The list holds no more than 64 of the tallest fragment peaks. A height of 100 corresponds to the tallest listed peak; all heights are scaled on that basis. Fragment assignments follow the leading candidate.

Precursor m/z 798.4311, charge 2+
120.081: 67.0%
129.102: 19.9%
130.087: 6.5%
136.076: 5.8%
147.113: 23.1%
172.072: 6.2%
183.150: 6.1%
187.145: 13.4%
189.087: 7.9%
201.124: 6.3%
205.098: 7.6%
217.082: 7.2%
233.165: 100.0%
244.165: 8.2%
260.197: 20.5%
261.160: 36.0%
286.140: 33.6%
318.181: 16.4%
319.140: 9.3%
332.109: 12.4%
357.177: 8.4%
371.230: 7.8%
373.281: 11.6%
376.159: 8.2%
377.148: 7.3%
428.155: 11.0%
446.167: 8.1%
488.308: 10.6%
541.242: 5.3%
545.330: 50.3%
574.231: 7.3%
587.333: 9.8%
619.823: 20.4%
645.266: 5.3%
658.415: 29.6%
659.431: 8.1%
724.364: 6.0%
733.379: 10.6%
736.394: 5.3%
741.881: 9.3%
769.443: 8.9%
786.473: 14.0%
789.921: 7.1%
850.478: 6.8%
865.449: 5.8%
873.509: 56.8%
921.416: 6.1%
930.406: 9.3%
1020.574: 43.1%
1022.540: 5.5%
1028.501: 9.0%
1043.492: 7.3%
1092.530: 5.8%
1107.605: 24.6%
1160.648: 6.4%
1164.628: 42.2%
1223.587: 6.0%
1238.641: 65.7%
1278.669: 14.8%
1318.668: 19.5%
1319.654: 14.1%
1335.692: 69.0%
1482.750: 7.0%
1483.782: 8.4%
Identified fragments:
imm F: 120.081
y_1-H2O: 129.102
y_1-NH3: 130.087
y_1: 147.113
int. GN: 172.072
int. FG: 205.098
a_2: 233.165
y_2: 260.197
b_2: 261.160
int. IGD: 286.140
b_3: 318.181
int. FGN: 319.140
y_3: 373.281
int. FGNG: 376.159
y_4: 488.308
y_5: 545.330
y_6: 658.415
y_14^2: 741.881
y_7-NH3: 769.443
y_7: 786.473
y_8: 873.509
b_9-NH3: 921.416
y_9: 1020.574
y_10: 1107.605
y_11: 1164.628
y_12: 1278.669
y_13: 1335.692
y_14: 1482.750
Peptide call: IFGNGSFSQIGDILK (near certain, 99%)
Modified residues: none | Elemental formula: C73H114N18O22 | Theoretical neutral mass: 1594.8355 Da | Error: +7.6 ppm | Bonds covered: 14 of 14 | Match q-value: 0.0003 | Source protein: Iron-containing alcohol dehydrogenase (Celly_2580, F0RIQ3) | Order not fixed by the main ion series: none

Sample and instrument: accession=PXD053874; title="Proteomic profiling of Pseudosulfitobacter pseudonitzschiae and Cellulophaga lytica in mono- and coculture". The study's record names Cellulophaga lytica and Pseudosulfitobacter pseudonitzschiae. The sample: material: cells from agar colonies; medium: RMAR agar (1.2% agar). Peptides were generated by digestion with trypsin. Data were collected with HCD fragmentation on Orbitrap Exploris 480.